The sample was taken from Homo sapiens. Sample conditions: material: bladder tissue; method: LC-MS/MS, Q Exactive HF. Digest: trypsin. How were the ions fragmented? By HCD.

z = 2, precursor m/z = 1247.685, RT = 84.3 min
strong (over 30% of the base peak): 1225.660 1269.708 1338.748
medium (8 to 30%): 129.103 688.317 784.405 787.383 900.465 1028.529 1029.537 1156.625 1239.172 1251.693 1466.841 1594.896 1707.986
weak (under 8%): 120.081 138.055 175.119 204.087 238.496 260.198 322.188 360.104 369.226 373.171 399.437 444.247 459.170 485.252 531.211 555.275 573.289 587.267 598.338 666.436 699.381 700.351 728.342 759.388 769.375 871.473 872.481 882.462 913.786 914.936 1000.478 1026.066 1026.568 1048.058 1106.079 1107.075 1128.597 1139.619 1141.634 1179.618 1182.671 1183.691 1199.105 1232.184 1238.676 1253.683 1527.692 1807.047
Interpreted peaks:
y1 +R 175.119
y2 +F 322.188
y3 +Y 485.252
y4 +L 598.338
y5 +T 699.381
y7 +TA 871.473
y9 +GT 1029.537
y10 +V 1128.597
y11 +P 1225.660
y12 +L 1338.748
y13 +K 1466.841
y14 +Q 1594.896
y15 +L 1707.986
y16 +V 1807.047
y18 2+ +ED 1026.066
b4 444.247
b5 +E 573.289
b6 +D 688.317
b7 +V 787.383
b8 +L 900.465
b9 +Q 1028.529
b10 +K 1156.625
b11 +L 1269.708
b5-H2O 555.275
b7-H2O 769.375
b8-H2O 882.462
b11-H2O 1251.693
a7 759.388
prec-H2O 2+ 1238.676
prec-NH3 2+ 1239.172
int(DED) 360.104
int(KDE) 373.171
int(DEDV) 459.170
immonium F 120.081
y18 2+ iso1 1026.568
Hits:
* SLKDEDVLQKLPVGTTATLYFR, very high
PTMs: none
Molecular formula: C113H184N28O35
Share of listed intensity explained: 80%
Bond coverage: 16 of 21
Protein match: Very-long-chain enoyl-CoA reductase (TECR, Q9NZ01)
Position in protein: 58-79
Observed mass: 2493.355 Da
Residues the ladder does not order: S1-D4, G14-T15, T16-A17